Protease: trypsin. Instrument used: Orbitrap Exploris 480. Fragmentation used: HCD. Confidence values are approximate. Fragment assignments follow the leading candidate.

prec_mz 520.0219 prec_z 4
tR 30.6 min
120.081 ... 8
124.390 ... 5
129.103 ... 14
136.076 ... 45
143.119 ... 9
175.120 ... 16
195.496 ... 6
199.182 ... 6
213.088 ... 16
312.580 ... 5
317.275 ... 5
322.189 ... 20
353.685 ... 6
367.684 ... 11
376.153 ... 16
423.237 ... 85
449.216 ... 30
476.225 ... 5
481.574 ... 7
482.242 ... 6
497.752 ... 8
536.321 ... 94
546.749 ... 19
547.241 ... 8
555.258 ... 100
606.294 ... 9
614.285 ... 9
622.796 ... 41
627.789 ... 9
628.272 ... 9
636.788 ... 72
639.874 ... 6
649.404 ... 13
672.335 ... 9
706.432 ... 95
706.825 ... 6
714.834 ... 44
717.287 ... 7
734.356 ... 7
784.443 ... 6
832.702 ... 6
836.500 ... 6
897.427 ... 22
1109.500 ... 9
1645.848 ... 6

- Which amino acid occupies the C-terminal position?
  Arginine, R.

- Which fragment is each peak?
  y1 +R 175.120, y2 +F 322.189, y3 +T 423.237, y4 +L 536.321, y5 +L 649.404, y6 +G 706.432, b5 606.294, b6 +Q 734.356, b6^2+ 367.684, b7 +Y 897.427, b7^2+ 449.216, b9 +PD 1109.500, b9^2+ 555.258, b10^2+ +Y 636.788, b12^2+ +VG 714.834, b9-17^2+ 546.749, b10-18^2+ 627.789, b10-17^2+ 628.272, int PD 213.088, int YPD 376.153, F immonium 120.081, Y immonium 136.076

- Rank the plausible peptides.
  KPENHQYPDYVGLLTFR
Estimated probability: 99%
Also possible: n/a

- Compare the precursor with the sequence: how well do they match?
  By calculation the m/z is 520.0180, which means an error of +7.5 ppm.

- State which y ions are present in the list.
  y1, y2, y3, y4, y5 and y6.

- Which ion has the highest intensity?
  The m/z 555.258 peak is b9^2+, meaning the first 9 residues (KPENHQYPD), charge 2+.